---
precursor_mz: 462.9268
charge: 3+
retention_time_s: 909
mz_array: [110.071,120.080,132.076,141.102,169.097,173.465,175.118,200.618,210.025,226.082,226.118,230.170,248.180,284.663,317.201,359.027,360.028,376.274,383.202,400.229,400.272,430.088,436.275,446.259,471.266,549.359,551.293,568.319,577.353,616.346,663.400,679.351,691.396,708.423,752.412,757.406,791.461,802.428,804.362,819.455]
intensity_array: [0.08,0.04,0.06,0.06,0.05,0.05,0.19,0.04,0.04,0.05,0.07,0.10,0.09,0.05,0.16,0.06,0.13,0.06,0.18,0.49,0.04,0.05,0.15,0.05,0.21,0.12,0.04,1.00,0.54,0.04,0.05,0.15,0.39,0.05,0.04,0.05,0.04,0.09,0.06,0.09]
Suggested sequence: (tmt)-SFINQPAPQR (99%)
Monoisotopic mass: 1385.7618 Da | Error: -2.4 ppm | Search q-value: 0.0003 | Taxon: Chaetomium thermophilum
Fragment ions: 568.32 y5; 577.35 b3; 400.23 y3; 691.40 b4; 471.27 y4; 175.12 y1; 383.20 y3-NH3; 317.20 b1; 436.28 a2; 679.35 y6-NH3; 549.36 a3; 230.17 cleaved tag; 802.43 b5-NH3; 819.46 b5; 226.12 QP internal; 141.10 PA-CO internal; 663.40 a4; 446.26 b2-H2O; 169.10 PA internal; 284.66 y5++; 551.29 y5-NH3; 200.62 y3++; 791.46 a5; 120.08 imm. F

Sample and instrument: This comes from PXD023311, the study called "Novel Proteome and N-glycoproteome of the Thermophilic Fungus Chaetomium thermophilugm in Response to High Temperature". The sample was sourced from Thermochaetoides thermophila. Experimental condition: strain: CGMCC 3.17990; material: mycelium; medium: CCM medium; time: 3 days growth; temperature: 30, 50 and 55 °C mixed in one TMT set; fraction: 7. enzyme=trypsin. Instrument and fragmentation method: Q Exactive Plus, HCD.